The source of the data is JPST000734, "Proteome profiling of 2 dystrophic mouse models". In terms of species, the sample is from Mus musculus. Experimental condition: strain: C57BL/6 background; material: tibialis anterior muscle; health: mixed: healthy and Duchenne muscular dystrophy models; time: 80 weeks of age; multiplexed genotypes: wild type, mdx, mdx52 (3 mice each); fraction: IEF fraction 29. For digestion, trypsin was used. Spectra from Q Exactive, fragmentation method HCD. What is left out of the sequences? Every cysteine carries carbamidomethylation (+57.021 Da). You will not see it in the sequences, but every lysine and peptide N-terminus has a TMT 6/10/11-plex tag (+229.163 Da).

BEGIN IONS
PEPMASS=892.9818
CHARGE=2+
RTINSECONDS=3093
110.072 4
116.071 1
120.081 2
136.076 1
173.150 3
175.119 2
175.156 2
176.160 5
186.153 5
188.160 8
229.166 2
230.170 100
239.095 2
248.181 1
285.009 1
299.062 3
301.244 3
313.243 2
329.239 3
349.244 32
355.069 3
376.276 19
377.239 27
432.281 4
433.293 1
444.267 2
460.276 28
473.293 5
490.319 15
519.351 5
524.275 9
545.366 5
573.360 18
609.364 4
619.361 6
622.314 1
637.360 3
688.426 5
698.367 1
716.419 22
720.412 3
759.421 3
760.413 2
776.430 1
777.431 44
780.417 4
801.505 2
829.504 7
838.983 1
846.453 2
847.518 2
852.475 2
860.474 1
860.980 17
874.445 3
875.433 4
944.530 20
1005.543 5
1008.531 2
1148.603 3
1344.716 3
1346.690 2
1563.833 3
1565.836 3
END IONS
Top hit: FM[Oxidation]IE[Methyl]LDGTENK
Confidence: fairly confident
Other contenders: n/a
Modifications: oxidation on M2 and methylation on E4 | Molecular formula: C73[13C]8H131N15[15N]2O25S | Mass error: +3.3 ppm | Bond coverage: 9 of 10 | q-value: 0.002 | Observed mass: 1783.949 Da | Order taken from the database: L5-D6
Fragment ions:
120.081: imm F
230.170: whole tag
349.244: a1
376.276: y1
377.239: b1
460.276: b2-CH4SO
473.293: y2-NH3
490.319: y2
524.275: b2
573.360: b3-CH4SO
609.364: a3
619.361: y3
637.360: b3
716.419: b4-CH4SO
720.412: y4
759.421: y5-H2O
777.431: y5
780.417: b4
829.504: b5-CH4SO
860.980: prec-CH4SO++
874.445: y6-H2O
875.433: y6-NH3
944.530: b6-CH4SO
1005.543: y7
1008.531: b6
1148.603: y8
1344.716: y10-CH4SO